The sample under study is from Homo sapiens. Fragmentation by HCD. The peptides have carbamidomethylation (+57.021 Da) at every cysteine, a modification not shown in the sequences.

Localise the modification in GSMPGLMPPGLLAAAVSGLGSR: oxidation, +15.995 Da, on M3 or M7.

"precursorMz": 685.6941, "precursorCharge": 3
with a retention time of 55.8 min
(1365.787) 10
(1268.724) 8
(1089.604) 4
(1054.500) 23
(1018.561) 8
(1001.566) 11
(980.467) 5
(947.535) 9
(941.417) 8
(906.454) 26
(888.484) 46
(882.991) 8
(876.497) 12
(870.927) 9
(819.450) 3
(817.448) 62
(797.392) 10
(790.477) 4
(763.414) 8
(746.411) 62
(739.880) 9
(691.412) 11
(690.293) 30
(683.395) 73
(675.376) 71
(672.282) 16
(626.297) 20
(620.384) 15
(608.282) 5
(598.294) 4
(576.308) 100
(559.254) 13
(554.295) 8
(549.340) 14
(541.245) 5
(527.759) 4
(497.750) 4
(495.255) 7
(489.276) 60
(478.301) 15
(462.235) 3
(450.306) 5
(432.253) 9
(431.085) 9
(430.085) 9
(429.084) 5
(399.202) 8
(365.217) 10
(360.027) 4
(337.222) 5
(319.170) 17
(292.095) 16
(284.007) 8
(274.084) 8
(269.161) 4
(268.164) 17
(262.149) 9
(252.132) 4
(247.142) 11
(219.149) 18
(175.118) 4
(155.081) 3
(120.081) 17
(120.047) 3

With the modification at M3, the peptide reads GSM(ox)PGLMPPGLLAAAVSGLGSR. M3 accounts for b(3) at 292.095 and b(6) at 559.254, which M7 cannot do.

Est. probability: 0.99
Assignments:
  155.081 internal PG
  175.118 y(1)
  252.132 internal PPG
  262.149 y(2)
  268.164 internal PGL
  274.084 b(3)-H2O
  292.095 b(3)
  319.170 y(3)
  365.217 internal PPGL
  399.202 internal PGLM
  432.253 y(4)
  478.301 internal PPGLL
  489.276 y(5)
  495.255 b(6)-CH4SO
  541.245 b(6)-H2O
  549.340 internal PPGLLA
  559.254 b(6)
  576.308 y(6)
  626.297 b(7)-CH4SO
  672.282 b(7)-H2O
  675.376 y(7)
  683.395 y(15) 2+
  690.293 b(7)
  746.411 y(8)
  817.448 y(9)
  888.484 y(10)
  941.417 b(10)
  1001.566 y(11)
  1054.500 b(11)
  1268.724 y(14)
  1365.787 y(15)